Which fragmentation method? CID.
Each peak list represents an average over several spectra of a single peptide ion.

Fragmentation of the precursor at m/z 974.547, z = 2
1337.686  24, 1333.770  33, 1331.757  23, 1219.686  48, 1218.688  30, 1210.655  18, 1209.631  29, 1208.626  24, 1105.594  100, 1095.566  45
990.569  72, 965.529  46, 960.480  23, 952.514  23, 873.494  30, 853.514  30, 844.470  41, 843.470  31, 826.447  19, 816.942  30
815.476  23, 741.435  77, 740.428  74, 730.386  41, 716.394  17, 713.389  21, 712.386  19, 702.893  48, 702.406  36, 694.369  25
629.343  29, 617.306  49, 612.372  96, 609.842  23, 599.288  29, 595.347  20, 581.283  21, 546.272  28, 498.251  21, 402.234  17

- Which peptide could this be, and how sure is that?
  TTLTEALIDHLQPIQVR - 99%

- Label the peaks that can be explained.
  1105.59: y9
612.37: y5
740.43: y6
990.57: y8
617.31: b6
965.53: parent-H2O(2+)
1095.57: b10
730.39: b7
843.47: b8
853.51: y7
1218.69: y10
816.94: y14(2+)
873.49: y15(2+)
599.29: b6-H2O
1209.63: b11+i
546.27: b5
1208.63: b11
1331.76: y11
815.48: a8
609.84: y10(2+)
595.35: y5-NH3
712.39: b7-H2O
402.23: y3

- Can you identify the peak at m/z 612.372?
  Identity of m/z 612.372: y5 - the last 5 residues (PIQVR), charge 1+.

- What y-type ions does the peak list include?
  y3, y5, y6, y7, y8, y9, y10, y11, y14 and y15.